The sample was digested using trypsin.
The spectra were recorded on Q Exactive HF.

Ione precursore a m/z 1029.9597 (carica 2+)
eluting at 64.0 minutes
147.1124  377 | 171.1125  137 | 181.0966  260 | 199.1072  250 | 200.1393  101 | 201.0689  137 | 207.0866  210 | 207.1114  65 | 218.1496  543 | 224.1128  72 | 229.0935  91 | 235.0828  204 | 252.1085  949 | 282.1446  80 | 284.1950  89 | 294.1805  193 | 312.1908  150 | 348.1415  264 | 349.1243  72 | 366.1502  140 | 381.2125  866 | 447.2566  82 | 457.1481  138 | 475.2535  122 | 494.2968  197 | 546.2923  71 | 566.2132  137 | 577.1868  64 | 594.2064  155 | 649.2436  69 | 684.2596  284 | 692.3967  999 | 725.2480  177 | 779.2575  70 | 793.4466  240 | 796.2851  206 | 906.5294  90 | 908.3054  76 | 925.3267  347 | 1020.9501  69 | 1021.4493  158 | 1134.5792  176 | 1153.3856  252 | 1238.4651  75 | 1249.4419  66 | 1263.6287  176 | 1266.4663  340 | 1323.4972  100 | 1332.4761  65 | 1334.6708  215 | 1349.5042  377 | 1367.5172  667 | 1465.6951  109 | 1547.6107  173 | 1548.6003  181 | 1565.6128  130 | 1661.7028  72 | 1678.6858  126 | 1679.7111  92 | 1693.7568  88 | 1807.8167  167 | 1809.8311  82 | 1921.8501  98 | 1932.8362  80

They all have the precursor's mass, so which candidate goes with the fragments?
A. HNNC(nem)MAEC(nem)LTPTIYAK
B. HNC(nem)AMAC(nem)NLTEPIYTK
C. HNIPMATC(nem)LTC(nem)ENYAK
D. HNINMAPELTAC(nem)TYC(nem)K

Answer A: HNNC(nem)MAEC(nem)LTPTIYAK.

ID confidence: high, 99%
Peak labels:
y1 147.1124
TP-28 internal 171.1125
TP-18 internal 181.0966
TP internal 199.1072
y2-18 200.1393
y2 218.1496
a2 224.1128
NN internal 229.0935
b2-17 235.0828
b2 252.1085
LTP-18 internal 294.1805
LTP internal 312.1908
b3-18 348.1415
b3-17 349.1243
b3 366.1502
y3 381.2125
NNC(nem) internal 457.1481
PTIY internal 475.2535
y4 494.2968
PTIYA internal 546.2923
a4 566.2132
b4 594.2064
b10^2 684.2596
y6 692.3967
b5 725.2480
b6-17 779.2575
y7 793.4466
b6 796.2851
y8 906.5294
b7-17 908.3054
b7 925.3267
precursor-18^2 1020.9501
precursor-17^2 1021.4493
y9 1134.5792
b8 1153.3856
a9 1238.4651
b9-17 1249.4419
y10 1263.6287
b9 1266.4663
y11 1334.6708
b10-18 1349.5042
b10 1367.5172
y12 1465.6951
b12-18 1547.6107
b12-17 1548.6003
b12 1565.6128
b13 1678.6858
y13 1693.7568
y14 1807.8167
y15 1921.8501